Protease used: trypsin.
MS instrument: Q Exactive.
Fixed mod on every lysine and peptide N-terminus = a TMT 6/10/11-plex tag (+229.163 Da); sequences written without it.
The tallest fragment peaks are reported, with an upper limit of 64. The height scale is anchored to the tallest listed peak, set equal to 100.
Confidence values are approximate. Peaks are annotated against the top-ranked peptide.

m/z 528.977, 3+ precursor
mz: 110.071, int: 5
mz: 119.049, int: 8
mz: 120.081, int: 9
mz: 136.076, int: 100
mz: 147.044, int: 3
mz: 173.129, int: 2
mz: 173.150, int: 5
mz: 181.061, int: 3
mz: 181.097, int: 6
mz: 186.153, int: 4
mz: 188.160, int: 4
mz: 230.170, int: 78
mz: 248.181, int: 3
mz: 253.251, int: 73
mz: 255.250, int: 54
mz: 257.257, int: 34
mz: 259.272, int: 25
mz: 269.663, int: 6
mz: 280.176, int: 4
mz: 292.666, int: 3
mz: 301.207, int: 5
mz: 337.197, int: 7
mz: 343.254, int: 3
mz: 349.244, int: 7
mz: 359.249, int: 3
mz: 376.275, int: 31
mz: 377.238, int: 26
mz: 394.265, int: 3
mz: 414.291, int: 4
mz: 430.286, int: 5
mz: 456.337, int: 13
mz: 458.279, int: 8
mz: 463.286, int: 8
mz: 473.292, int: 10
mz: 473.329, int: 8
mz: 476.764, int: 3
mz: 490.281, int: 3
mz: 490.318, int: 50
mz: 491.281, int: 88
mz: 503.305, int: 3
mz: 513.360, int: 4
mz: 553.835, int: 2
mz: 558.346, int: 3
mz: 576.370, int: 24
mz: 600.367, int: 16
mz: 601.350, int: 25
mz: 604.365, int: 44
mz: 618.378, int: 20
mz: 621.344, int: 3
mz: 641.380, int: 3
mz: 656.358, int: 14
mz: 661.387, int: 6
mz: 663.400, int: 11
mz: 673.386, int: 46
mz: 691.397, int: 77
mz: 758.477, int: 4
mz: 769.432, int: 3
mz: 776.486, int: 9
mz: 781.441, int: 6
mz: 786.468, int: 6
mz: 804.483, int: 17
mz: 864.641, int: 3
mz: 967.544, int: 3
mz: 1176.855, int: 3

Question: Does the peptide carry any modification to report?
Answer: No, nothing to report.

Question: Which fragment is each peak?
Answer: 120.08 = F immonium; 136.08 = Y immonium; 230.17 = tag ion; 349.24 = a1; 359.25 = y1-NH3; 376.28 = y1; 377.24 = b1; 463.29 = a2; 473.29 = y2-NH3; 490.32 = y2; 491.28 = b2; 576.37 = a3; 600.37 = y3-H2O; 601.35 = y3-NH3; 604.37 = b3; 618.38 = y3; 663.40 = a4; 673.39 = b4-H2O; 691.40 = b4; 776.49 = a5; 781.44 = y4; 786.47 = b5-H2O; 804.48 = b5; 967.54 = b6

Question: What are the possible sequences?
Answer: FNISLYQNK (confident)

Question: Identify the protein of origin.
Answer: 60S ribosomal export protein NMD3 (KIW84_053505, A0A9D5AGB4, Pisum sativum), residues 459 to 467.

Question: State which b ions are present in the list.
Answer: b1, b2, b3, b4, b5 and b6.

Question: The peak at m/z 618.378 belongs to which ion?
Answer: The peak at m/z 618.378 belongs to y3, i.e. the last 3 residues (QNK), charge 1+.

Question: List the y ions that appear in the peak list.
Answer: y1, y2, y3 and y4.